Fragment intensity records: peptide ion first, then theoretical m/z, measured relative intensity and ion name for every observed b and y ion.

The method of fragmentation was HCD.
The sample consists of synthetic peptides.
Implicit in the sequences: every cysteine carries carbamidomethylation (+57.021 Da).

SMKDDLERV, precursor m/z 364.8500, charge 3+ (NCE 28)
[
118.086[7.0] y(1)
219.080[4.0] b(2)
258.661[1.0] y(4)++
274.187[23.0] y(2)
289.118[6.0] b(5)++
347.175[2.0] b(3)
403.230[100.0] y(3)
437.735[36.0] y(7)++
462.202[8.0] b(4)
503.255[13.0] y(8)++
516.314[26.0] y(4)
577.229[36.0] b(5)
631.341[21.0] y(5)
690.313[2.0] b(6)
746.368[63.0] y(6)
874.463[8.0] y(7)
]

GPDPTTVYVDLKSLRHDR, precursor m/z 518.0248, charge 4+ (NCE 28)
[
155.081[21.0] b(2)
175.119[15.0] y(1)
270.108[48.0] b(3)
342.205[11.0] y(8)+++
367.161[1.0] b(4)
380.548[2.0] y(9)+++
392.215[4.0] y(6)++
413.570[6.0] y(10)+++
456.262[8.0] y(7)++
467.925[16.0] y(11)+++
500.948[5.0] y(12)+++
512.804[16.0] y(8)++
534.630[4.0] y(13)+++
568.313[11.0] y(14)+++
569.257[6.0] b(6)
570.318[38.0] y(9)++
600.664[100.0] y(15)+++
619.852[38.0] y(10)++
639.006[36.0] y(16)+++
668.325[9.0] b(7)
701.383[62.0] y(11)++
750.918[21.0] y(12)++
801.442[26.0] y(13)++
831.388[4.0] b(8)
851.965[16.0] y(14)++
1045.484[2.0] b(10)
]

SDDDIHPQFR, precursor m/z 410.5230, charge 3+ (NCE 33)
[
175.119[6.0] y(1)
203.066[11.0] b(2)
274.153[6.0] y(4)++
318.093[1.0] b(3)
322.187[4.0] y(2)
342.682[18.0] y(5)++
399.224[3.0] y(6)++
433.120[1.0] b(4)
450.246[5.0] y(3)
456.738[2.0] y(7)++
514.251[6.0] y(8)++
547.299[100.0] y(4)
571.765[3.0] y(9)++
684.358[16.0] y(5)
797.442[1.0] y(6)
]